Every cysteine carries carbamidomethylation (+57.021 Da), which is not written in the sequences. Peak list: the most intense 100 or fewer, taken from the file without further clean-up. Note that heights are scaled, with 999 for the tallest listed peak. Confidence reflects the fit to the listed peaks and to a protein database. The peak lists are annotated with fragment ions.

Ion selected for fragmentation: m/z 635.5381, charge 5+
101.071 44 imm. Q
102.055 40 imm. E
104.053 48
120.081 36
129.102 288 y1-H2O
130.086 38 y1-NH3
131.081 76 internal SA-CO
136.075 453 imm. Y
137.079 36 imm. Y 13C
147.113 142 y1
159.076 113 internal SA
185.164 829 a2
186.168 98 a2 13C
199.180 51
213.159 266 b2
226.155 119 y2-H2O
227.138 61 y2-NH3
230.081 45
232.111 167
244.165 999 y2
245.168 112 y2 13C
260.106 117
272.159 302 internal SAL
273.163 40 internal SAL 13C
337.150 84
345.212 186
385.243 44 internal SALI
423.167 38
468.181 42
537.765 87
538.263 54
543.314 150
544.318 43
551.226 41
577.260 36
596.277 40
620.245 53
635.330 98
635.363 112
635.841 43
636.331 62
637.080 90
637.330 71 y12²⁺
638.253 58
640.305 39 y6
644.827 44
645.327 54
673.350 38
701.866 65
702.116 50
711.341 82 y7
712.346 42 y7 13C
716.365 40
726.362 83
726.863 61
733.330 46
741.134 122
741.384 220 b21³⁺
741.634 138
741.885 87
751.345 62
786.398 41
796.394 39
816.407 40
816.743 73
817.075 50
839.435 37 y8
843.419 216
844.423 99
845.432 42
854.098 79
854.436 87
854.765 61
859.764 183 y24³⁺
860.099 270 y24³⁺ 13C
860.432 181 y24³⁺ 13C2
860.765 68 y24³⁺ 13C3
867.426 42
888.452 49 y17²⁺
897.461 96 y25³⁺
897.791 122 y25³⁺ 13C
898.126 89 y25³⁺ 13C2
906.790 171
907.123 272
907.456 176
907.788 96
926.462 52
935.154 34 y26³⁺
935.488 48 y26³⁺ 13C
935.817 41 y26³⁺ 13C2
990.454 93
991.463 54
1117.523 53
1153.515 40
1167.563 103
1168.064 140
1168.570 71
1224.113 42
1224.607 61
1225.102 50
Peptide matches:
1. LVSALIGEEKETKSQSLSYASLKAGSHDPK, 90%
Error: -2.3 ppm; Bonds covered: 12 of 29; Protein match: A-kinase anchor protein 4 (AKAP4, Q5JQC9); Position in protein: 430-459; Precursor neutral mass: 3172.654 Da; Residues the ladder does not order: L1-V2, S3-A4, G7-K13, S14-S18, Y19-S21, G25-D28

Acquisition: This sample is of Homo sapiens origin. Conditions of this sample: material: ejaculated spermatozoa. The digest was prepared with trypsin. Fragmentation by HCD.